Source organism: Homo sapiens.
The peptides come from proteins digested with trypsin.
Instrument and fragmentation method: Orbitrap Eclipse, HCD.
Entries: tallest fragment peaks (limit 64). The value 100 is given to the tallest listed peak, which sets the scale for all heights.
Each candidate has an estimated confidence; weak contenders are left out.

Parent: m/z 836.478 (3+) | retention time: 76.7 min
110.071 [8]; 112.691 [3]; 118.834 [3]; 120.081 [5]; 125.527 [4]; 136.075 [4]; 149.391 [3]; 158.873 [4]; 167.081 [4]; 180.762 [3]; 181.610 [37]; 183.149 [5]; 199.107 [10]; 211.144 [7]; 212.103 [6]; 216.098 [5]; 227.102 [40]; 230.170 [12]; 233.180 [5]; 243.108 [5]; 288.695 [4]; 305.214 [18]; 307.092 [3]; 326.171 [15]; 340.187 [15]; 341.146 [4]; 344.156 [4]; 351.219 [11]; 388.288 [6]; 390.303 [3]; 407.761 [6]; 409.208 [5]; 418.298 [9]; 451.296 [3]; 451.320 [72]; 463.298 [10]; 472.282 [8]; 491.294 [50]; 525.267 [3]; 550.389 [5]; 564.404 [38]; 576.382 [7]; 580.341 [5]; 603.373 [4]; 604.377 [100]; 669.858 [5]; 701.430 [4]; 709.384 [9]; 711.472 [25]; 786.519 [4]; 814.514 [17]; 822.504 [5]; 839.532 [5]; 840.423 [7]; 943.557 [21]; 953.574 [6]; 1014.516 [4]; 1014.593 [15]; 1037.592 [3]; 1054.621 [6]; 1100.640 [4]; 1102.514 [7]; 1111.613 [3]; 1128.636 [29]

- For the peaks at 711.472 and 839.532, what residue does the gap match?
  The residue matching the gap of 128.060 is glutamine (Q), residue mass 128.059.

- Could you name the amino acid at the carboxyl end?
  Lysine (K)

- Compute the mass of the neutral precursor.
  2506.412 Da, calculated as (m/z − 1.00728) × 3.

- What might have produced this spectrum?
  [+304.2071]-WLPLEANPEVTNQFLK[+304.2071]
Posterior probability: 0.99

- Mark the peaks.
  m/z 604.38: b2
m/z 451.32: y1
m/z 491.29: b1
m/z 227.10: PE internal
m/z 564.40: y2
m/z 1128.64: b7
m/z 711.47: y3
m/z 943.56: b5
m/z 305.21: cleaved tag
m/z 814.51: b4
m/z 1014.59: b6
m/z 340.19: PLE internal
m/z 326.17: PEV internal
m/z 199.11: PE-CO internal
m/z 463.30: a1
m/z 576.38: a2
m/z 211.14: LP internal
m/z 953.57: y5
m/z 212.10: NP internal
m/z 1054.62: y6
m/z 183.15: LP-CO internal
m/z 243.11: NQ internal
m/z 839.53: y4
m/z 120.08: imm F
m/z 822.50: y4-NH3
m/z 216.10: TN internal
m/z 786.52: a4
m/z 344.16: TNQ internal
m/z 341.15: NPE internal
m/z 701.43: b3
m/z 1100.64: a7
m/z 1111.61: b7-NH3
m/z 525.27: PLEAN internal
m/z 1037.59: y6-NH3